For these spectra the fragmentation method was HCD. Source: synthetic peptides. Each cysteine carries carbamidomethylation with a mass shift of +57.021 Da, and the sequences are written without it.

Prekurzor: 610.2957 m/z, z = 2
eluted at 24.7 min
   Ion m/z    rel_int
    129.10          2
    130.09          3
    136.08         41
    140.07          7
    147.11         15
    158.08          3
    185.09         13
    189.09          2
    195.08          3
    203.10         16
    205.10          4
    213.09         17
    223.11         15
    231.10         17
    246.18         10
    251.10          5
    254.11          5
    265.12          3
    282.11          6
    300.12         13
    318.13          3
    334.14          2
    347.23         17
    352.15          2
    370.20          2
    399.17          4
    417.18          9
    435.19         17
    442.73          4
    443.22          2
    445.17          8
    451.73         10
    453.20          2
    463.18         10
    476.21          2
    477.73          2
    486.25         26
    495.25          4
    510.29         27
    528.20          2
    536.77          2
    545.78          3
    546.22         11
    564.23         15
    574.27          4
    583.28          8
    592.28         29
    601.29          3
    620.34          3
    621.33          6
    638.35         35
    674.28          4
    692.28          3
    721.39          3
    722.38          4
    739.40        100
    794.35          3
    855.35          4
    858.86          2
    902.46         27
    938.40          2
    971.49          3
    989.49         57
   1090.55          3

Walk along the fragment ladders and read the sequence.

The 2+ precursor at m/z 610.2957 corresponds to a neutral mass of 1218.577 Da.

y fragments, read from the C-terminus, starting with one water and one proton (19.018):
y1 147.11: +128.09 = K
y2 246.18: +99.07 = V
y3 347.23: +101.05 = T
y4 510.29: +163.06 = Y
y5 638.35: +128.06 = Q
y6 739.40: +101.05 = T
y7 902.46: +163.06 = Y
y8 989.49: +87.03 = S
y9 1090.55: +101.06 = T
Remainder from the last y ion to MH+: 129.03 = E

Stepping through the b ions from the N-terminus, beginning from a proton (1.007):
b2 231.10: +230.09 = a gap that may be E + T, or M + V (this step gives no order)
b3 318.13: +87.03 = S

Peptide match ETSYTQYTVK; calc. mass 1218.577 Da.

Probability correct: 0.99
Ion assignments: y1 = 147.11 | y2 = 246.18 | y3 = 347.23 | y4 = 510.29 | y5 = 638.35 | y6 = 739.40 | y6^2 = 370.20 | y7 = 902.46 | y7^2 = 451.73 | y8 = 989.49 | y8^2 = 495.25 | y9 = 1090.55 | y9^2 = 545.78 | b2 = 231.10 | b3 = 318.13 | y1-H2O = 129.10 | y1-NH3 = 130.09 | y5-H2O = 620.34 | y5-NH3 = 621.33 | y6-H2O = 721.39 | y6-NH3 = 722.38 | y7-H2O^2 = 442.73 | y7-NH3^2 = 443.22 | y8-H2O = 971.49 | y8-H2O^2 = 486.25 | y9-H2O^2 = 536.77 | b2-H2O = 213.09 | b3-H2O = 300.12 | b4-H2O = 463.18 | b5-H2O = 564.23 | b6-H2O = 692.28 | b7-H2O = 855.35 | a2 = 203.10 | parent-H2O^2 = 601.29 | int TS = 189.09 | int SY-CO = 223.11 | int SY = 251.10 | int YT = 265.12 | int TSY-H2O = 334.14 | int TSY = 352.15 | int TSYT = 453.20 | immonium Y = 136.08